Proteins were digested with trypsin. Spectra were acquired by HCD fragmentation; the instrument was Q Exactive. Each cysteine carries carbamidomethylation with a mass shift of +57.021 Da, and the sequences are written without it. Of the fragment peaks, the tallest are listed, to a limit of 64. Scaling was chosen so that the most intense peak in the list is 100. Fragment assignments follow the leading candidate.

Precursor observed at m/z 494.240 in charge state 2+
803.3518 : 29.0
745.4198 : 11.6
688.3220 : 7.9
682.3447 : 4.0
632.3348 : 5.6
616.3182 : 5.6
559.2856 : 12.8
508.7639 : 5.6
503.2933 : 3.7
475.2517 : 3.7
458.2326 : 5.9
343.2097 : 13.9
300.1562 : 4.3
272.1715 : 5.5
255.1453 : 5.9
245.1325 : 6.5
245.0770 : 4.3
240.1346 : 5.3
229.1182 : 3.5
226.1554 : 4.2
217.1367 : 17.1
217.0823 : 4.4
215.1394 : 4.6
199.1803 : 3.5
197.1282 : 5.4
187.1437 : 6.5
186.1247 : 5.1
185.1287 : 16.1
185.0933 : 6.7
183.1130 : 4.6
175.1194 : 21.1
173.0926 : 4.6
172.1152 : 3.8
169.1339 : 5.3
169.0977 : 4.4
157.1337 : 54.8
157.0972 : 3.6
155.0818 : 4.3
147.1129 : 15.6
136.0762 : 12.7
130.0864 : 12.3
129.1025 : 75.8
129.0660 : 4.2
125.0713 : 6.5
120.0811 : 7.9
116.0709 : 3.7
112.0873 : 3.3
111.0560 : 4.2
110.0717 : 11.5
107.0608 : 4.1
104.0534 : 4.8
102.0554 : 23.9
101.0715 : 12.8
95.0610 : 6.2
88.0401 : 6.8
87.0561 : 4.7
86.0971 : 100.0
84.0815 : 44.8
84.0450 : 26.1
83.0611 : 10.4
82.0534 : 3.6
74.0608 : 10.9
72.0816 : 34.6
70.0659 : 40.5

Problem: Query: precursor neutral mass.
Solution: Neutral mass: 986.465 Da; formula: (m/z − 1.00728) × 2.

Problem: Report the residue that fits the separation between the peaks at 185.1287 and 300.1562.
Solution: Delta = 115.0275; match: aspartate (D) (residue mass 115.0269).

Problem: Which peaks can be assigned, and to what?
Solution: y1 = 175.1194, y2 = 272.1715, y3 = 343.2097, y4 = 458.2326, y5 = 559.2856, y6 = 688.3220, y7 = 803.3518, b2 = 185.1287, b3 = 300.1562, y2-NH3 = 255.1453, a2 = 157.1337, P immonium = 70.0659, T immonium = 74.0608, E-H2O immonium = 84.0450, L/I immonium = 86.0971, D immonium = 88.0401, E immonium = 102.0554, R-NH3 immonium = 112.0873

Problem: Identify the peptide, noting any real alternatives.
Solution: ALDETDAPR
ID confidence: almost certain

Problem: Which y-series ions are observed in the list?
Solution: y1, y2, y3, y4, y5, y6 and y7.

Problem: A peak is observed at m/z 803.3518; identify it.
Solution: The signal at m/z 803.3518 corresponds to y7, namely the last 7 residues (DETDAPR), charge 1+.

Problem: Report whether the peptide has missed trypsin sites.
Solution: No site was missed.

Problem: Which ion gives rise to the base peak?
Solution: Ion L/I immonium is the peak at m/z 86.0971: the immonium ion of leucine or isoleucine.